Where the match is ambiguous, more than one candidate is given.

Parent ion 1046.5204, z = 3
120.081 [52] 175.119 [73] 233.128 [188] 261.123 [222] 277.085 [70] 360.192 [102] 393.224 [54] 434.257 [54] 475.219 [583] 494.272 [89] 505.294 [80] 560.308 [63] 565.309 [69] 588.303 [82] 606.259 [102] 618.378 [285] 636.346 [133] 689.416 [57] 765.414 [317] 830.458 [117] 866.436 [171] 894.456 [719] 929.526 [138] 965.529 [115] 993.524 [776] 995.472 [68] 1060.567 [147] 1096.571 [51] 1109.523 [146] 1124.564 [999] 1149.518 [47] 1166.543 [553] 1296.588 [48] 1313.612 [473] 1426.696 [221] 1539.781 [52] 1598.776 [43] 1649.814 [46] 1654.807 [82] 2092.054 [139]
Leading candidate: (+304.21)-EALM(+15.99)EVMPYVDILFGNETEAATFAR (prob. 99%)
PTMs: a TMTpro tag on the N-terminus and oxidation on M4
Elemental formula: C134[13C]7H218N30[15N]2O44S2
Monoisotopic mass: 3136.5422 Da
Share of listed intensity explained: 95%
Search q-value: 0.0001
Source protein: Adenosine kinase (Adk, Q64640)
Position in protein: 224-248
Taxon: Rattus norvegicus
Precursor neutral mass: 3136.539 Da
Order not shown by the fragments: P8-V10, T18-E19, F23-A24
Peaks accounted for:
* 120.081 = imm. F
* 175.119 = y1
* 233.128 = internal PY-CO
* 261.123 = internal PY
* 277.085 = internal M(+15.99)E
* 360.192 = internal PYV
* 393.224 = y3
* 434.257 = b1
* 475.219 = internal PYVD
* 494.272 = y4
* 505.294 = b2
* 565.309 = y5
* 588.303 = internal PYVDI
* 618.378 = b3
* 636.346 = y6
* 765.414 = b4
* 830.458 = b5-CH4SO
* 866.436 = y8
* 894.456 = b5
* 929.526 = b6-CH4SO
* 965.529 = a6
* 993.524 = b6
* 995.472 = y9
* 1060.567 = b7-CH4SO
* 1096.571 = a7
* 1109.523 = y10
* 1124.564 = b7
* 1149.518 = y11-NH3
* 1166.543 = y11
* 1296.588 = y12-NH3
* 1313.612 = y12
* 1426.696 = y13
* 1539.781 = y14
* 1598.776 = b11
* 1654.807 = y15

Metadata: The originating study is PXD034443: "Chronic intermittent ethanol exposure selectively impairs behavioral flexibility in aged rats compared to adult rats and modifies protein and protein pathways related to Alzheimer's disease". The biological material was derived from Rattus norvegicus. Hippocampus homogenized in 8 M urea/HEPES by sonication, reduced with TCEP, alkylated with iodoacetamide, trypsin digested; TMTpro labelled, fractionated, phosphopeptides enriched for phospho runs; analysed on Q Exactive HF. Recorded for this sample: material: hippocampus; time: aged (70 weeks old at start); tmt mix: ethanol gavage and water gavage rats; fraction: 3. The proteins were cleaved with trypsin. MS instrument: Q Exactive HF.